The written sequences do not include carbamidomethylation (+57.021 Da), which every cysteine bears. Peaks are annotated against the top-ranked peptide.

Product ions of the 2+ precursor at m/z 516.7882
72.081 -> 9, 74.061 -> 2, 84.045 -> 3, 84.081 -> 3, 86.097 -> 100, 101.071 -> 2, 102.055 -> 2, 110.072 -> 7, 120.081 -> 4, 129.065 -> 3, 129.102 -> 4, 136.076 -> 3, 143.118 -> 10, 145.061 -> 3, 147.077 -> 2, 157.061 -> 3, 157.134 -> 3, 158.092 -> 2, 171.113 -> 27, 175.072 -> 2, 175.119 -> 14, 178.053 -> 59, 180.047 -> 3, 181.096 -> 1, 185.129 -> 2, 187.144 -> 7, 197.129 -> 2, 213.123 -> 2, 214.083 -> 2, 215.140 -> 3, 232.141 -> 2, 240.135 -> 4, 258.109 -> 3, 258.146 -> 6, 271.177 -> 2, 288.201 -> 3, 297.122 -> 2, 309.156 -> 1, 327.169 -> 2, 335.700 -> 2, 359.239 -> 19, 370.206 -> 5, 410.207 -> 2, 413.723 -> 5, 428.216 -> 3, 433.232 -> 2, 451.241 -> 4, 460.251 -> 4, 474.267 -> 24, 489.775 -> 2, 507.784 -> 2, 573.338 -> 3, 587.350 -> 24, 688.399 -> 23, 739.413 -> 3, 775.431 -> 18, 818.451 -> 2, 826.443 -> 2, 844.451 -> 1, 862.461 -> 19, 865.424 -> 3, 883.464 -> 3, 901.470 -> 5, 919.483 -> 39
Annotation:
mz,ion
175.12,y1 +R
288.20,y2 +L
359.24,y3 +A
474.27,y4 +D
587.35,y5 +L
688.40,y6 +T
775.43,y7 +S
862.46,y8 +S
919.48,y9 +G
171.11,b2 +LG
258.15,b3 +S
158.09,y1-17
271.18,y2-17
335.70,y6-18^2
844.45,y8-18
901.47,y9-18
451.24,y9-18^2
240.14,b3-18
327.17,b4-18
428.22,b5-18
143.12,a2
507.78,p-18^2
145.06,int GS
147.08,int SS-28
157.06,int SS-18
157.13,int AL-28
175.07,int SS
185.13,int AL
187.14,int TL-28
197.13,int TL-18
215.14,int TL
74.06,T immonium
86.10,L/I immonium
Candidates, best first:
* LGSSTLDALR (confident, 99%)
Mods: none
Molecular formula: C43H77N13O16
Explained intensity: 72%
Cleavages seen: 9 of 9
Order not shown by the fragments: none

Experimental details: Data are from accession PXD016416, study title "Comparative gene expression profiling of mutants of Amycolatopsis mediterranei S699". Sample source (organism): Amycolatopsis mediterranei S699. The digesting enzyme was trypsin. The instrument was Q Exactive.